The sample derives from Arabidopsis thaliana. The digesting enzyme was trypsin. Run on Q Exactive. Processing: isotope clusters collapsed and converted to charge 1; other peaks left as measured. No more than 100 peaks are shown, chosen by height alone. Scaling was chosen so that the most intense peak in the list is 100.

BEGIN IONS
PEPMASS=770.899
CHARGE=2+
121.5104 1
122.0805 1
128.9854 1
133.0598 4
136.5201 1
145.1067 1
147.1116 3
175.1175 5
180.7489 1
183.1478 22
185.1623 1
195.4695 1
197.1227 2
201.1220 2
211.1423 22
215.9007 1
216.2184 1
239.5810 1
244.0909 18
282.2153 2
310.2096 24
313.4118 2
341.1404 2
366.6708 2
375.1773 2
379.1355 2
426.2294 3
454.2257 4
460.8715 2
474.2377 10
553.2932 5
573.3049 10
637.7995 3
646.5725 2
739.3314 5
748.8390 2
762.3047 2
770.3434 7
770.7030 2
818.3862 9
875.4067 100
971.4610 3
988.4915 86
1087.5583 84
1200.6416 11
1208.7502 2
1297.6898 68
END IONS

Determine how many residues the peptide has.
Number of residues: 14.

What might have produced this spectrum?
  DQPIVLGNMVNNAR - 0.99

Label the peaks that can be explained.
175.1175 y_1; 474.2377 y_4; 573.3049 y_5; 818.3862 y_7; 875.4067 y_8; 988.4915 y_9; 1087.5583 y_10; 1200.6416 y_11; 1297.6898 y_12; 244.0909 b_2; 341.1404 b_3; 454.2257 b_4; 553.2932 b_5; 971.4610 y_9-NH3; 426.2294 a_4; 183.1478 internal-PI-CO; 211.1423 internal-PI; 310.2096 internal-PIV

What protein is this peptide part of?
Protein CELLULOSE SYNTHASE INTERACTIVE 1 (CSI1, F4IIM1), residues 908 to 921 (other genes whose proteins hold it: 2).